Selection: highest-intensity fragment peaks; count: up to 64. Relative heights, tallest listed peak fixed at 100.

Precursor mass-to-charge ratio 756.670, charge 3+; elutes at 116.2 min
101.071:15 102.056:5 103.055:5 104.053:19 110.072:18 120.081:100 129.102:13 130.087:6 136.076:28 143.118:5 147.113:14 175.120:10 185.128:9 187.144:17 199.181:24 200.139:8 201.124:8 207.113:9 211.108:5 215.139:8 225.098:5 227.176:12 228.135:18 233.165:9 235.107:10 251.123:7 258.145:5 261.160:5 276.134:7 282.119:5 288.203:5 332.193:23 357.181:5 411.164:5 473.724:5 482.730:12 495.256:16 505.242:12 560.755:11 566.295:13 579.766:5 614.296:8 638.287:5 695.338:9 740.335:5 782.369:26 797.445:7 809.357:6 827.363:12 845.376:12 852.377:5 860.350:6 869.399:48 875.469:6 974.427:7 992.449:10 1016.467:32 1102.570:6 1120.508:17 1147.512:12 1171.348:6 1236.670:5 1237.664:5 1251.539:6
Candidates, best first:
1. LFSHEGSSFQMFSSEAYGQK via the M+1 peak (prob. 90%)
Theoretical neutral mass: 2266.0001 Da | Share of listed intensity explained: 71% | Cleavages seen: 13 of 19 | Precursor neutral mass: 2266.988 Da (M+1 peak)
What each peak is:
101.071 imm Q
102.056 imm E
104.053 imm M
110.072 imm H
120.081 imm F
129.102 y1-H2O
130.087 y1-NH3
136.076 imm Y
147.113 y1
207.113 internal FS-CO
225.098 internal SH
233.165 a2
235.107 internal FS
258.145 y2-NH3
261.160 b2
276.134 internal FQ
332.193 y3
411.164 internal SHEG
495.256 y4
560.755 b10^2+
566.295 y5
614.296 b5
638.287 y11^2+
695.338 y6
740.335 b7-H2O
782.369 y7
827.363 y15^2+
845.376 b8
852.377 y8-NH3
869.399 y8
974.427 b9-H2O
992.449 b9
1016.467 y9
1120.508 b10
1147.512 y10
1251.539 b11

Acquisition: Sample source (organism): Homo sapiens. The sample: material: prostate tissue, FFPE radical prostatectomy; method: Super-SILAC spike-in standard, Q Exactive; extract: whole cell protein extract, FASP digest, SAX fractionation. Enzyme: trypsin. Fragmentation used: HCD.